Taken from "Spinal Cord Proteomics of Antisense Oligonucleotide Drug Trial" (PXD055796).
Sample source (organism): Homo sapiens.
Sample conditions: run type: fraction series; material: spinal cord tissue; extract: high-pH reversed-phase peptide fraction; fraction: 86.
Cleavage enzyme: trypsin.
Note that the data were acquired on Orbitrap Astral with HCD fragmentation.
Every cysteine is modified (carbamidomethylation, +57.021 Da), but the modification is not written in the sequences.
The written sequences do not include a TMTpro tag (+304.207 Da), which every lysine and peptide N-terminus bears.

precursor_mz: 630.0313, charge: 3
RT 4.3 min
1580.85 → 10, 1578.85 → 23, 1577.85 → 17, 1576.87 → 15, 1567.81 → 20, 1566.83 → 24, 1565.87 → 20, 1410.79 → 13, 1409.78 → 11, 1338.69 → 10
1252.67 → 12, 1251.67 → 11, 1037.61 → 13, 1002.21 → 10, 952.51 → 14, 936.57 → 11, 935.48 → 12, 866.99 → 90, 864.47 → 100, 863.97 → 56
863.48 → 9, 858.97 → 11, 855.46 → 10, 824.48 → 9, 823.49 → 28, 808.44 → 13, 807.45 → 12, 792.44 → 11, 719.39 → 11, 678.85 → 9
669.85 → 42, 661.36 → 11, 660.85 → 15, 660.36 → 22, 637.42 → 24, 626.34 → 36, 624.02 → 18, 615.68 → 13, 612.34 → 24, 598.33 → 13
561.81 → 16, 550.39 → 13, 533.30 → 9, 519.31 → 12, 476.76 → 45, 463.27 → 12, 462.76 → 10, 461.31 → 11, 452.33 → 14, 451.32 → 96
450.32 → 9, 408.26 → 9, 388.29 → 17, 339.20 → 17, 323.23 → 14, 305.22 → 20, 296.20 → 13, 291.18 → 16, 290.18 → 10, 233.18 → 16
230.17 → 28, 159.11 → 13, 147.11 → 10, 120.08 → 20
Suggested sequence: RSEFQLGESVK
ID confidence: 99%
Close rivals: none in contention
Modifications: only the fixed ones; Precursor mass error: +0.5 ppm; Matched intensity: 41%; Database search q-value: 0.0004; Source protein: Guanine nucleotide-binding protein subunit alpha-12 (GNA12, Q03113); Location: 170-180; Species: Homo sapiens; Measured neutral mass: 1887.072 Da
Ion assignments: imm F 120.08; b3^2+ 339.20; y1 451.32; b1 461.31; b5^2+ 476.76; b6^2+ 533.30; y2 550.39; b7^2+ 561.81; precursor-H2O^3+ 624.02; b8^2+ 626.34; y3 637.42; b3-NH3 660.36; b9-H2O^2+ 660.85; b9^2+ 669.85; b10^2+ 719.39; b4-NH3 807.45; y5 823.49; b5-NH3 935.48; y6 936.57; b5 952.51; b8 1251.67; b8 isotope 1252.67; b9 1338.69; y10-H2O 1409.78; y10-H2O isotope 1410.79